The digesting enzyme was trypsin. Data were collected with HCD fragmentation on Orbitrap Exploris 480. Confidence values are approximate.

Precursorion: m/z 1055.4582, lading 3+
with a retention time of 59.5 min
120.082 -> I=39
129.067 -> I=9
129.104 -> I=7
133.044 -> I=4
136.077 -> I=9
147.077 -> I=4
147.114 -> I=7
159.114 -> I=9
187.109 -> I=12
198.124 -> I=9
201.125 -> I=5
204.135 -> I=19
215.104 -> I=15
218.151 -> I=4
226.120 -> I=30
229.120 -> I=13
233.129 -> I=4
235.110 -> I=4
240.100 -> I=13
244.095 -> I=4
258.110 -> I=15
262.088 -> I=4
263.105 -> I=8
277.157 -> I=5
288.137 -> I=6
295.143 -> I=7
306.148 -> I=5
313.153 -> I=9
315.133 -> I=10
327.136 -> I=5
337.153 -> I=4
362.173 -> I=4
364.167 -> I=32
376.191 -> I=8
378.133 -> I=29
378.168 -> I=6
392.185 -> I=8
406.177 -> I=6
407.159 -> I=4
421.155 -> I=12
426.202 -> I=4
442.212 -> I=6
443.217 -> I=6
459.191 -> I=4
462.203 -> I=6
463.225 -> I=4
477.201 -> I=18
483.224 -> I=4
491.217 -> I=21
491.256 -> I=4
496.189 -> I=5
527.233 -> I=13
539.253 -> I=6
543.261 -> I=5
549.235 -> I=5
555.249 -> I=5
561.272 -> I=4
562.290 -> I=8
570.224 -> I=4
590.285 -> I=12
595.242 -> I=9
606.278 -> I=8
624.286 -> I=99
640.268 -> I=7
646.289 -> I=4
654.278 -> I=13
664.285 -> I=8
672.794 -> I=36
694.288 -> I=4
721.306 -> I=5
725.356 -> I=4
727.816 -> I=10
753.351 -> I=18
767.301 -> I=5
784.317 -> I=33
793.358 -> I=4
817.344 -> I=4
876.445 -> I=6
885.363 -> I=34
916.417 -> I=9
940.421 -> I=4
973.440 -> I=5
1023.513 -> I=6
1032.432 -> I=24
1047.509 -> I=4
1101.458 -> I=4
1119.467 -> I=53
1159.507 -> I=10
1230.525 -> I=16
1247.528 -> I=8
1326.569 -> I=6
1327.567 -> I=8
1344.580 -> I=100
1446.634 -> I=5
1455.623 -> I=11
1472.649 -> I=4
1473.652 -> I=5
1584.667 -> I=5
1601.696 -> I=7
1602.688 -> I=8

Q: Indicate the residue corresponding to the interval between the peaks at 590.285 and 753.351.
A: The observed gap, 163.066, agrees with the residue mass of tyrosine (Y), 163.063.

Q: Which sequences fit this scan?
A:
- VDFDLYYGGEAFSVEQPQSFTC(+57.02)PYC(+57.02)GK (99%)

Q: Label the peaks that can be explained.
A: {"Imm-F": 120.082, "y1-H2O": 129.104, "Imm-C(cam)": 133.044, "Imm-Y": 136.077, "y1": 147.114, "a2": 187.109, "int QP-CO": 198.124, "int DL-CO": 201.125, "y2": 204.135, "b2": 215.104, "int QP": 226.120, "int DL": 229.120, "int FS": 235.110, "int EQ-H2O": 240.100, "int GGE": 244.095, "int EQ": 258.110, "int TC(+57.02)": 262.088, "int DF": 263.105, "int LY": 277.157, "int AFS-H2O": 288.137, "int PQS-H2O": 295.143, "int AFS": 306.148, "int PQS": 313.153, "int GGEA": 315.133, "int YY": 327.136, "b3": 362.173, "y3": 364.167, "int FDL": 376.191, "int DFD": 378.133, "int DLY": 392.185, "int YGGE": 407.159, "int C(+57.02)PY": 421.155, "b4-H2O": 459.191, "int FSVE": 463.225, "b4": 477.201, "int EQPQ": 483.224, "int DFDL": 491.217, "int SFTC(+57.02)": 496.189, "y4": 527.233, "int FDLY": 539.253, "int DLYY": 555.249, "int PQSFT": 561.272, "a5": 562.290, "b5": 590.285, "y5": 624.286, "y11-NH3(2+)": 664.285, "y11(2+)": 672.794, "int PQSFTC(+57.02)": 721.306, "a6": 725.356, "y12-H2O(2+)": 727.816, "b6": 753.351, "y6": 784.317, "y7": 885.363, "b7": 916.417, "b8": 973.440, "y8": 1032.432, "y9-H2O": 1101.458, "y9": 1119.467, "b10": 1159.507, "y10": 1247.528, "y11-H2O": 1326.569, "y11-H2O+i": 1327.567, "y11": 1344.580, "b13-H2O": 1446.634, "y12-NH3": 1455.623, "y12": 1472.649, "y12+i": 1473.652, "y13-NH3": 1584.667, "y13": 1601.696, "y13+i": 1602.688}

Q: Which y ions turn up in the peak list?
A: y1, y2, y3, y4, y5, y6, y7, y8, y9, y10, y11, y12 and y13.